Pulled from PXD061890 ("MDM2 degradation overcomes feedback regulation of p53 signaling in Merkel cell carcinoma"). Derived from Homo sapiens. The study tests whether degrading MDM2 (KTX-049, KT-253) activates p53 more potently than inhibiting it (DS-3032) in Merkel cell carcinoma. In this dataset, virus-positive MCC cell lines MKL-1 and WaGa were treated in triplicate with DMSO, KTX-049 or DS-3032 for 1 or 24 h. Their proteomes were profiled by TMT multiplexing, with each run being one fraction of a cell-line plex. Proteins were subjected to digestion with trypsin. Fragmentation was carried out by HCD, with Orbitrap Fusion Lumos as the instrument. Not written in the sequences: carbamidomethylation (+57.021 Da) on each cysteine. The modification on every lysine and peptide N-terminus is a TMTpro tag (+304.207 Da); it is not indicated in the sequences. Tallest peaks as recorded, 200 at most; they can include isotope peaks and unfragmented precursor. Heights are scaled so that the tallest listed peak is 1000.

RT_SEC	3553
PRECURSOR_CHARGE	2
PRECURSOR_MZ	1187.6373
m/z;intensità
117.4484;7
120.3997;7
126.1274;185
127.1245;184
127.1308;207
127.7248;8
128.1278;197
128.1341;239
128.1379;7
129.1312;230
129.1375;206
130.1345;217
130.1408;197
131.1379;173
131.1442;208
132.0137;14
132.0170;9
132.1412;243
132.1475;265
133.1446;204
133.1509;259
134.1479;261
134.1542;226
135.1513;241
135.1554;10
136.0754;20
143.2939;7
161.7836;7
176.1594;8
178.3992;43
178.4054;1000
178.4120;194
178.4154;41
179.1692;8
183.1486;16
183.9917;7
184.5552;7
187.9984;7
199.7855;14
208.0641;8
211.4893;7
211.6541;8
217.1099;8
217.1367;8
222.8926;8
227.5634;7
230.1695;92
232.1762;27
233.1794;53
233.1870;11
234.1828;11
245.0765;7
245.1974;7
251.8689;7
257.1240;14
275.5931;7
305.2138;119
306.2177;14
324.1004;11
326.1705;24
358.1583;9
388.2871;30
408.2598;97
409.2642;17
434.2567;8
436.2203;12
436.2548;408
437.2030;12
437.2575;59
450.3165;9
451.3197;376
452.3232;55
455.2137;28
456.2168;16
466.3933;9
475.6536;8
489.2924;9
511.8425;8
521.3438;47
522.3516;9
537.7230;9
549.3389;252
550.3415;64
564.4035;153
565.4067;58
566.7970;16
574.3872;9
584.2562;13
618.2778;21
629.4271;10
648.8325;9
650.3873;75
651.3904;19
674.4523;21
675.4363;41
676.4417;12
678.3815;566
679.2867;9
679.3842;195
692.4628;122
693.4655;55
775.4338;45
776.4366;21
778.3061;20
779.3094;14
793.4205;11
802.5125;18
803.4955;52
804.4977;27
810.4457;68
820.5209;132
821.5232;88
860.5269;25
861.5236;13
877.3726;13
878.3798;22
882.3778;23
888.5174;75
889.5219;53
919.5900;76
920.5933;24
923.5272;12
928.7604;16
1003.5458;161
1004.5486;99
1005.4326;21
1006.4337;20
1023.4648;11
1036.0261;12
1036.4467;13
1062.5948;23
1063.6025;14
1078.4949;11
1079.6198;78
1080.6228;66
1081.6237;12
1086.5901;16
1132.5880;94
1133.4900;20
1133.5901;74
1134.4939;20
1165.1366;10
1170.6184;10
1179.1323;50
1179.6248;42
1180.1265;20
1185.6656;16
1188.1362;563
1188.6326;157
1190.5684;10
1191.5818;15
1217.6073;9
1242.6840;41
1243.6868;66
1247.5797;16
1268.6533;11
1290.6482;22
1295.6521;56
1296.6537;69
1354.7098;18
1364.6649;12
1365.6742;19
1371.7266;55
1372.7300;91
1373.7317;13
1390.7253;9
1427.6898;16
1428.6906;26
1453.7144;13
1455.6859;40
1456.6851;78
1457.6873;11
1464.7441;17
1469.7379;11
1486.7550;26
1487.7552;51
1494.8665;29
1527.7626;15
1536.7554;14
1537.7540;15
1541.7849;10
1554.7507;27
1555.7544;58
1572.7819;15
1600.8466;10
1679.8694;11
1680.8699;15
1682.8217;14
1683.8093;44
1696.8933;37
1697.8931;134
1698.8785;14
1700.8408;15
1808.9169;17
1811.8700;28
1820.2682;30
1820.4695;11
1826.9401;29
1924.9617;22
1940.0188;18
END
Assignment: MIEPIDEYCVQQLK
Confidence: almost certain
Mods: only the fixed ones
Formula: C93[13C]14H174N20[15N]4O31S2
Theoretical neutral mass: 2373.2569 Da
Error: +1.3 ppm
Bond coverage: 13 of 13
Protein's organism: Homo sapiens
Neutral mass: 2373.260 Da
Specificity: one end was not made by the enzyme
Assigned peaks: 678.3815 is b3; 436.2548 is b1; 451.3197 is y1; 132.1475 is reporter; 134.1479 is reporter; 133.1509 is reporter; 549.3389 is b2; 132.1412 is reporter; 135.1513 is reporter; 128.1341 is reporter; 129.1312 is reporter; 134.1542 is reporter; 130.1345 is reporter; 131.1442 is reporter; 127.1308 is reporter; 129.1375 is reporter; 133.1446 is reporter; 128.1278 is reporter; 130.1408 is reporter; 679.3842 is b3 isotope; 126.1274 is reporter; 127.1245 is reporter; 131.1379 is reporter; 1003.5458 is b6; 564.4035 is y2; 820.5209 is y4; 692.4628 is y3; 305.2138 is intact tag; 1004.5486 is b6 isotope; 408.2598 is a1; 1132.5880 is b7; 1372.7300 is y8 isotope; 821.5232 is y4 isotope; 1079.6198 is y6; 919.5900 is y5; 650.3873 is a3; 888.5174 is b5; 1133.5901 is b7 isotope; 1296.6537 is b8 isotope; 1080.6228 is y6 isotope; 550.3415 is b2 isotope; 437.2575 is b1 isotope; 565.4067 is y2 isotope; 1295.6521 is b8; 1371.7266 is y8; 693.4655 is y3 isotope; 452.3232 is y1 isotope; 889.5219 is b5 isotope; 803.4955 is y4-NH3; 1179.1323 is p-NH3 2+; 521.3438 is a2; 775.4338 is b4; 1179.6248 is p-NH3 2+ isotope; 675.4363 is y3-NH3; 1242.6840 is y7; 1455.6859 is b9; 1696.8933 is y11; 455.2137 is internal EPID; 1554.7507 is b10; 804.4977 is y4-NH3 isotope; 1486.7550 is y9; 1428.6906 is a9 isotope; 860.5269 is a5; 326.1705 is internal PID; 920.5933 is y5 isotope; 1062.5948 is y6-NH3; 776.4366 is b4 isotope; 618.2778 is internal PIDEY; 674.4523 is y3-H2O; 778.3061 is internal PIDEYC; 136.0754 is imm Y; 1180.1265 is p-NH3 2+ 2nd isotope; 651.3904 is a3 isotope; 802.5125 is y4-H2O; 1354.7098 is y8-NH3; 409.2642 is a1 isotope; 1808.9169 is y12-NH3; 456.2168 is internal EPID isotope; 1427.6898 is a9; 1680.8699 is y11-NH3 isotope; 306.2177 is intact tag isotope; 257.1240 is internal QQ; 1682.8217 is b11; 1063.6025 is y6-NH3 isotope; 779.3094 is internal PIDEYC isotope; 861.5236 is a5 isotope; 1373.7317 is y8 2nd isotope; 676.4417 is y3-NH3 isotope; 1081.6237 is y6 2nd isotope; 324.1004 is internal YC; 1679.8694 is y11-NH3; 1469.7379 is y9-NH3; 135.1554 is reporter; 358.1583 is internal IDE; 522.3516 is a2 isotope; 128.1379 is reporter; 245.0765 is internal DE